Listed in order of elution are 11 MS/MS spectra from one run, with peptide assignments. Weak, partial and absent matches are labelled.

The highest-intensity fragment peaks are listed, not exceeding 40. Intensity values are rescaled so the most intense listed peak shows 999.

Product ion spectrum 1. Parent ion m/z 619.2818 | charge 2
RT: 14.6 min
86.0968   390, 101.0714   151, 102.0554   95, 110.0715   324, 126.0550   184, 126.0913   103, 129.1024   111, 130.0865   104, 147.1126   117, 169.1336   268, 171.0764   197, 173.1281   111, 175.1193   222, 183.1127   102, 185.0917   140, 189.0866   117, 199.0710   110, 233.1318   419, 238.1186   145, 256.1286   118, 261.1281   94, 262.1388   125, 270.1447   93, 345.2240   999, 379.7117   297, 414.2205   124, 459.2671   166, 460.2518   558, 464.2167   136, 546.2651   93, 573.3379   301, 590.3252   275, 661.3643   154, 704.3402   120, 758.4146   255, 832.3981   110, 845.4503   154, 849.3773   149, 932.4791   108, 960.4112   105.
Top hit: M(+15.99)LQGNVDAMDK
ID confidence: 90%
Other possibilities: none found
Modified residues: oxidation on M1
Bond coverage: 5 of 10
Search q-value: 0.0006
Precursor neutral mass: 1236.549 Da
Termini: one end was not made by the enzyme
Residues whose order the peaks leave open: M1-L2, G4-D7, A8-M9
Peak annotations: 147.11 = y1 | 262.14 = y2 | 464.22 = y4 | 849.38 = y8 | 261.13 = b2 | 129.10 = y1-H2O | 130.09 = y1-NH3 | 960.41 = y9-NH3 | 233.13 = a2 | 86.10 = imm L/I | 101.07 = imm Q

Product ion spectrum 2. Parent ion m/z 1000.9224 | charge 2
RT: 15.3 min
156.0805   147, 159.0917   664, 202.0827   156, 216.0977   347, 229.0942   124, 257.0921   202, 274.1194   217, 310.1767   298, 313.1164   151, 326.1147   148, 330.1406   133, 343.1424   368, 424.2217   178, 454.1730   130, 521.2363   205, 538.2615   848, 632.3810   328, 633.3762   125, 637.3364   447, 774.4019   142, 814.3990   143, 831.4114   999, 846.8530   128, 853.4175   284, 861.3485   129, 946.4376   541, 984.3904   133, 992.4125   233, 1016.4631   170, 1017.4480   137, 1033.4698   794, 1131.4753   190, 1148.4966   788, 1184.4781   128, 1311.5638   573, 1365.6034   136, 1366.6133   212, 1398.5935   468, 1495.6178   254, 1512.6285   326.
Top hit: WSSQNSYDSN(+0.98)GHVNNYK
ID confidence: 99%
Other possibilities: none found
Modified residues: deamidation on N10
Bond coverage: 12 of 16
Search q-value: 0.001
Precursor neutral mass: 1999.830 Da
Residues whose order the peaks leave open: W1-S2, S3-Q4, G11-H12, Y16-K17
Peak annotations: 310.18 = y2 | 424.22 = y3 | 538.26 = y4 | 637.34 = y5 | 831.41 = y7 | 946.44 = y8 | 1033.47 = y9 | 1148.50 = y10 | 1311.56 = y11 | 1398.59 = y12 | 1512.63 = y13 | 274.12 = b2 | 521.24 = y4-NH3 | 1131.48 = y10-NH3 | 1495.62 = y13-NH3 | 343.14 = b3-H2O | 992.41 = prec-NH3^2 | 202.08 = internal-NS | 216.10 = internal-SQ | 229.09 = internal-NN | 330.14 = internal-SQN | 159.09 = imm W

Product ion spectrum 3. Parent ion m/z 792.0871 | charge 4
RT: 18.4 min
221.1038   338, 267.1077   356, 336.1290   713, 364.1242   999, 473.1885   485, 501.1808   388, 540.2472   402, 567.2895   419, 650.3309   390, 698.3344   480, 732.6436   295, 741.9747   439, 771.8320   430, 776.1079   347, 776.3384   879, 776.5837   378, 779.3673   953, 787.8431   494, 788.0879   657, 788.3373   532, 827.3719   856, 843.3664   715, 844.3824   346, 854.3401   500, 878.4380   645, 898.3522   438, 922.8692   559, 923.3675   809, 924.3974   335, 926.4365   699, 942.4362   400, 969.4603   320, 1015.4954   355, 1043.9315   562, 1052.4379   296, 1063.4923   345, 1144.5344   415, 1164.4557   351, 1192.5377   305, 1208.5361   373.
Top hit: ENHHSFYHEHN(-17.03)YEHIEHVEM(+15.99)YTQR
ID confidence: 20%
Other possibilities: EN(-17.03)HHSFYHEHNYEHIEHVEM(+15.99)YTQR 10%
Precursor neutral mass: 3164.319 Da
Peak annotations, assuming the first: 567.29 = y4 | 843.37 = y6 | 942.44 = y7 | 540.25 = y8^2 | 1208.54 = y9 | 924.40 = y14^2 | 1052.44 = b8 | 854.34 = b13^2 | 922.87 = b14^2 | 1043.93 = b16^2 | 741.97 = b17^3 | 650.33 = y5-CH4SO | 779.37 = y6-CH4SO | 878.44 = y7-CH4SO | 1015.50 = y8-CH4SO | 1144.53 = y9-CH4SO | 364.12 = b3-NH3 | 501.18 = b4-NH3 | 898.35 = b7-NH3 | 1164.46 = b9-NH3 | 787.84 = prec-NH3^4 | 788.09 = prec-NH3^4 M+1 | 788.34 = prec-NH3^4 M+2 | 923.37 = b14^2 M+1

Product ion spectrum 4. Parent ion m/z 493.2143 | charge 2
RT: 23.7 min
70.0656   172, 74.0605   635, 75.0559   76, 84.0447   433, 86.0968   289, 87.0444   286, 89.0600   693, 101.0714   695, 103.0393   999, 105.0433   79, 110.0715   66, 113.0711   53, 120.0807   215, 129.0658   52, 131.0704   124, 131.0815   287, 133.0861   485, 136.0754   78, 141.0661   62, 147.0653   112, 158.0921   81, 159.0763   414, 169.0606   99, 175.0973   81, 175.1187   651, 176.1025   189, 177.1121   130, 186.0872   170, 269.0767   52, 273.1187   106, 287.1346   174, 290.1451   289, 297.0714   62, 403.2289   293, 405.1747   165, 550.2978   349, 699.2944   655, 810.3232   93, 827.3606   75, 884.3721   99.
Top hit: TGQC[+45.9877]FIDR
ID confidence: 90%
Other possibilities: none found
Precursor neutral mass: 984.414 Da
Peak annotations: 175.12 = y1 | 290.15 = y2 | 403.23 = y3 | 550.30 = y4 | 699.29 = y5 | 827.36 = y6 | 884.37 = y7 | 159.08 = b2 | 287.13 = b3 | 158.09 = y1-NH3 | 273.12 = y2-NH3 | 810.32 = y6-NH3 | 405.17 = y6-H2O^2 | 141.07 = b2-H2O | 74.06 = a1 | 131.08 = a2 | 186.09 = internal-GQ | 269.08 = internal-C[+45.9877]F-CO | 297.07 = internal-C[+45.9877]F | 84.04 = imm Q-NH3 | 86.10 = imm L/I | 101.07 = imm Q | 120.08 = imm F

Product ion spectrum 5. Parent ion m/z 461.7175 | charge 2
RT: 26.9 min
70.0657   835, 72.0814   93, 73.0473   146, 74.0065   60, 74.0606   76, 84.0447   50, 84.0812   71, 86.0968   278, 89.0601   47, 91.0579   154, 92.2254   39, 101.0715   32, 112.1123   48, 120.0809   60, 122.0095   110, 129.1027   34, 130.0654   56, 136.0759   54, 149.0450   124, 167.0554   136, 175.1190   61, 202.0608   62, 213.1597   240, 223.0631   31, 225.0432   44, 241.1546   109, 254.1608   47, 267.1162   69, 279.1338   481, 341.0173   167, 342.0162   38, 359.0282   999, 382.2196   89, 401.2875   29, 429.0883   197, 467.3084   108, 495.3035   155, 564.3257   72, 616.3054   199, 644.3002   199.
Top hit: RPQLC[+45.9877]PY
ID confidence: 35%
Other possibilities: none found
Precursor neutral mass: 921.420 Da
Peak annotations: 279.13 = y2 | 254.16 = b2 | 382.22 = b3 | 495.30 = b4 | 644.30 = b5 | 467.31 = a4 | 616.31 = a5 | 70.07 = imm P | 84.04 = imm Q-NH3 | 86.10 = imm L/I | 101.07 = imm Q | 136.08 = imm Y

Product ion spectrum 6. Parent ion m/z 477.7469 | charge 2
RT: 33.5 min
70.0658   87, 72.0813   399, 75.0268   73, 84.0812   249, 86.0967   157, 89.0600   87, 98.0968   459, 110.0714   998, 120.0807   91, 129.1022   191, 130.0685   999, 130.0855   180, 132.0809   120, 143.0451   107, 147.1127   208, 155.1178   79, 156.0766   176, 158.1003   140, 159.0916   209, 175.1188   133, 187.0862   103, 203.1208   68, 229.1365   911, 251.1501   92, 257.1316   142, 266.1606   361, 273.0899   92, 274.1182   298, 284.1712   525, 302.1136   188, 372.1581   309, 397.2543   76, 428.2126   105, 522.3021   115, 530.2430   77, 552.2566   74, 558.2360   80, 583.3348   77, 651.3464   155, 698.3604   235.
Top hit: (+26.02)-VMDWIHK
ID confidence: 70%
Other possibilities: none found
Precursor neutral mass: 953.479 Da
Peak annotations: 147.11 = y1 | 284.17 = y2 | 397.25 = y3 | 583.33 = y4 | 698.36 = y5 | 257.13 = b2 | 372.16 = b3 | 558.24 = b4 | 129.10 = y1-H2O | 130.09 = y1-NH3 | 266.16 = y2-H2O | 98.10 = a1 | 229.14 = a2 | 530.24 = a4 | 251.15 = internal-IH | 274.12 = internal-DW-CO | 302.11 = internal-DW | 552.26 = internal-DWIH | 72.08 = imm V | 84.08 = imm K-NH3 | 86.10 = imm L/I | 110.07 = imm H | 159.09 = imm W

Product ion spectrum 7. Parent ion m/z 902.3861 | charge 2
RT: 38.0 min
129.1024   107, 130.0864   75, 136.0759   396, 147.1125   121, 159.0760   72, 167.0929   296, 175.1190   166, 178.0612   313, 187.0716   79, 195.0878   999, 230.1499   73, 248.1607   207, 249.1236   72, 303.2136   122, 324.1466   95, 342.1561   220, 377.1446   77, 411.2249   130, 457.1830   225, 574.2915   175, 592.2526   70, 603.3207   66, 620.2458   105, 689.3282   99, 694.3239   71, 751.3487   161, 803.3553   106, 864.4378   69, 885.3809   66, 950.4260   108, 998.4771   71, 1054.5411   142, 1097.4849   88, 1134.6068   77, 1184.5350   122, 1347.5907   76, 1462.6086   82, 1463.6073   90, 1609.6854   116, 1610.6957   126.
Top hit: GHFDYSFFNDYYTK
ID confidence: 99%
Other possibilities: none found
Modified residues: none
Bond coverage: 11 of 13
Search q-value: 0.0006
Precursor neutral mass: 1802.758 Da
Termini: one end was not made by the enzyme
Residues whose order the peaks leave open: G1-H2, N9-D10
Peak annotations: 147.11 = y1 | 248.16 = y2 | 411.22 = y3 | 574.29 = y4 | 803.36 = y6 | 950.43 = y7 | 1097.48 = y8 | 1184.54 = y9 | 1347.59 = y10 | 1462.61 = y11 | 1609.69 = y12 | 195.09 = b2 | 342.16 = b3 | 457.18 = b4 | 620.25 = b5 | 129.10 = y1-H2O | 130.09 = y1-NH3 | 230.15 = y2-H2O | 324.15 = b3-H2O | 167.09 = a2 | 592.25 = a5 | 377.14 = internal-FND | 136.08 = imm Y | 1463.61 = y11 M+1 | 1610.70 = y12 M+1

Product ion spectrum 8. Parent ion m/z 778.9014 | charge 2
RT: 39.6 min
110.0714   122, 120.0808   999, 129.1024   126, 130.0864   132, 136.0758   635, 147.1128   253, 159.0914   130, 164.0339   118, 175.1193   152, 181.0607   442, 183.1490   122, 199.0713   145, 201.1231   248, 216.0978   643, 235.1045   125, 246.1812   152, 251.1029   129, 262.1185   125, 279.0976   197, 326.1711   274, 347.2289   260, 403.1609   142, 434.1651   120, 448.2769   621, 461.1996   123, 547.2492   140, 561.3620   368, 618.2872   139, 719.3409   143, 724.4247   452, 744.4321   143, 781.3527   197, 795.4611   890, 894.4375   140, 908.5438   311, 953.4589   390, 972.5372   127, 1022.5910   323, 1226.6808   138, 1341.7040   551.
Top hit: SQN(+0.98)GFNIAYITTVK
ID confidence: 99%
Other possibilities: none found
Modified residues: deamidation on N3
Bond coverage: 11 of 13
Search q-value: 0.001
Precursor neutral mass: 1555.788 Da
Residues whose order the peaks leave open: S1-Q2, G4-F5
Peak annotations: 147.11 = y1 | 246.18 = y2 | 347.23 = y3 | 448.28 = y4 | 561.36 = y5 | 724.42 = y6 | 795.46 = y7 | 908.54 = y8 | 1022.59 = y9 | 1226.68 = y11 | 1341.70 = y12 | 216.10 = b2 | 129.10 = y1-H2O | 130.09 = y1-NH3 | 199.07 = b2-NH3 | 201.12 = internal-TV | 262.12 = internal-FN | 434.17 = internal-N(+0.98)GFN | 120.08 = imm F | 136.08 = imm Y

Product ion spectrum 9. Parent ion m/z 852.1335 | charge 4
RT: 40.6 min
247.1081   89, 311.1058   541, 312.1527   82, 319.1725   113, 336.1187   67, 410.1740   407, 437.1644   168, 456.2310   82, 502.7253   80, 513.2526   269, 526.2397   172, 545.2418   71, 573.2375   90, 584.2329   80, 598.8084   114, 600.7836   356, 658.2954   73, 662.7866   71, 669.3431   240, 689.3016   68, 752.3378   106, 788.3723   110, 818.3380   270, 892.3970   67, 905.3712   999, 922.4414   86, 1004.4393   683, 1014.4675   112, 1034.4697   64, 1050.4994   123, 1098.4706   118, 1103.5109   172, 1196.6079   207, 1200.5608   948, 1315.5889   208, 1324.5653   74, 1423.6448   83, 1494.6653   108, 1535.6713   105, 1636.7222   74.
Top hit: YM[+15.9949]VYPYHQPEVAQFTGYDPVVSC[+45.9877]GVGHGSR
ID confidence: 90%
Other possibilities: none found
Precursor neutral mass: 3404.505 Da
Peak annotations: 319.17 = y3 | 456.23 = y4 | 513.25 = y5 | 669.34 = y7 | 818.34 = y8 | 905.37 = y9 | 1004.44 = y10 | 502.73 = y10^2 | 1103.51 = y11 | 1200.56 = y12 | 600.78 = y12^2 | 1315.59 = y13 | 658.30 = y13^2 | 1535.67 = y15 | 1636.72 = y16 | 892.40 = y17^2 | 311.11 = b2 | 410.17 = b3 | 573.24 = b4 | 1098.47 = b8 | 1324.57 = b10 | 662.79 = b10^2 | 1423.64 = b11 | 1494.67 = b12 | 247.11 = b2-CH4SO | 1034.47 = b8-CH4SO | 545.24 = a4 | 312.15 = internal-DPV | 336.12 = internal-GYD | 437.16 = internal-TGYD | 526.24 = internal-PYHQ | 752.34 = internal-PYHQPE

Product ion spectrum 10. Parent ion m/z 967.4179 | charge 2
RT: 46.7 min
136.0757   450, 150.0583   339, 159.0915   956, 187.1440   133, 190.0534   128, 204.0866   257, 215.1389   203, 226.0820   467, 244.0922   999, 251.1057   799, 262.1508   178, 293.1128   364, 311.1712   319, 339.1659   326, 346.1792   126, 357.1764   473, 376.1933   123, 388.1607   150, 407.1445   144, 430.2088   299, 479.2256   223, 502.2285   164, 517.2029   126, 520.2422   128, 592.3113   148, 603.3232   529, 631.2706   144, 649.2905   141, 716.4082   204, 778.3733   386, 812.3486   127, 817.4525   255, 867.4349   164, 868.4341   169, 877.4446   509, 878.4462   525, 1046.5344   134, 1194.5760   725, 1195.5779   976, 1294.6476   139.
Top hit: ENIYEYNQESNWLTM
ID confidence: 99%
Other possibilities: none found
Modified residues: none
Bond coverage: 7 of 14
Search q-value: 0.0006
Precursor neutral mass: 1932.821 Da
Termini: one end was not made by the enzyme
Residues whose order the peaks leave open: E1-N2, N7-L13
Peak annotations: 150.06 = y1 | 251.11 = y2 | 244.09 = b2 | 357.18 = b3 | 520.24 = b4 | 649.29 = b5 | 812.35 = b6 | 346.18 = y3-H2O | 226.08 = b2-H2O | 339.17 = b3-H2O | 502.23 = b4-H2O | 631.27 = b5-H2O | 187.14 = internal-LT-CO | 215.14 = internal-LT | 293.11 = internal-YE | 388.16 = internal-SNW | 517.20 = internal-ESNW | 136.08 = imm Y | 159.09 = imm W

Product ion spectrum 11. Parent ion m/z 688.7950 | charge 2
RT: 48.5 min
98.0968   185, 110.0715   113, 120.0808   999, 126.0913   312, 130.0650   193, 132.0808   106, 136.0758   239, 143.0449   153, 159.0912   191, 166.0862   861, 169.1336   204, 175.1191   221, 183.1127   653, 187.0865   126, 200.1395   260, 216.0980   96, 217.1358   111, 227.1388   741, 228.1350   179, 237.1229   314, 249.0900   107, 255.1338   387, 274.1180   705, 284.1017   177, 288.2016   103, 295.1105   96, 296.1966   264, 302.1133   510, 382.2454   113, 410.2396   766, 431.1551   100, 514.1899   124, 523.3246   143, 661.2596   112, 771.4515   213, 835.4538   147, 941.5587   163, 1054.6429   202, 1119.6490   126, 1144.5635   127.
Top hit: DWETFM(+15.99)TNVAF
ID confidence: 70%
Other possibilities: none found
Precursor neutral mass: 1375.575 Da
Peak annotations: 166.09 = y1 | 237.12 = y2 | 302.11 = b2 | 431.16 = b3 | 284.10 = b2-H2O | 514.19 = b4-H2O | 661.26 = b5-H2O | 274.12 = a2 | 120.08 = imm F | 159.09 = imm W

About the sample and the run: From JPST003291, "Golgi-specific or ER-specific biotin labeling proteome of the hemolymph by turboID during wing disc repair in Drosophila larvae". Sample organism: Drosophila melanogaster. Conditions of this sample: material: larval hemolymph; genotype: fat body Mgat2-V5-TurboID (Golgi-targeted); treatment: wing disc ablation. Protease: trypsin. Instrument: Q Exactive, HCD.